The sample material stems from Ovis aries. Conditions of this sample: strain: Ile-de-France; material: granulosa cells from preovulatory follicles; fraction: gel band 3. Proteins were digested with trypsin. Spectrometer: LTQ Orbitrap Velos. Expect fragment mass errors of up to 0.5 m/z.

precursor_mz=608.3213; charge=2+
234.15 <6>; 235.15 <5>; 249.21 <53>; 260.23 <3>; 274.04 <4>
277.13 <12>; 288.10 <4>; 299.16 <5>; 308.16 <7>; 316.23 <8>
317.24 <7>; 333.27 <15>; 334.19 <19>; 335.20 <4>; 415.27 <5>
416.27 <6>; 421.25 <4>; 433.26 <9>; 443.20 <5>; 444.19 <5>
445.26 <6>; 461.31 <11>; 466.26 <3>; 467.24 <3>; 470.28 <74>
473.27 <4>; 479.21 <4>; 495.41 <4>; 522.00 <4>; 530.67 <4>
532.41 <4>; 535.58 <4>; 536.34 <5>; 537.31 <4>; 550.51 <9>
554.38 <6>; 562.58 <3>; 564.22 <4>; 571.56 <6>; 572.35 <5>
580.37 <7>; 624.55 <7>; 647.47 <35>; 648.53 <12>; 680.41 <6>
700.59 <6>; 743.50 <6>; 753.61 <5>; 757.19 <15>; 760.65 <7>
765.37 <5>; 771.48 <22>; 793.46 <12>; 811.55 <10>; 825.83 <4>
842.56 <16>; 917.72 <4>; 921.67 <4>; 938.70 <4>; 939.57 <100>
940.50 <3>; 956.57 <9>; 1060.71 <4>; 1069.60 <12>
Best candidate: YLPAFENVLK with a sodium ion in place of a proton (+21.982 Da); the site is not settled, probability 90%
Precursor neutral mass: 1214.628 Da
Peak identities: 249.21 a2, 260.23 y2, 277.13 b2, 445.26 b4, 461.31 y8-H2O++, 470.28 y8++, 624.55 y5, 743.50 b6, 771.48 y6, 842.56 y7, 939.57 y8, 940.50 y8 isotope, 956.57 b8, 1069.60 b9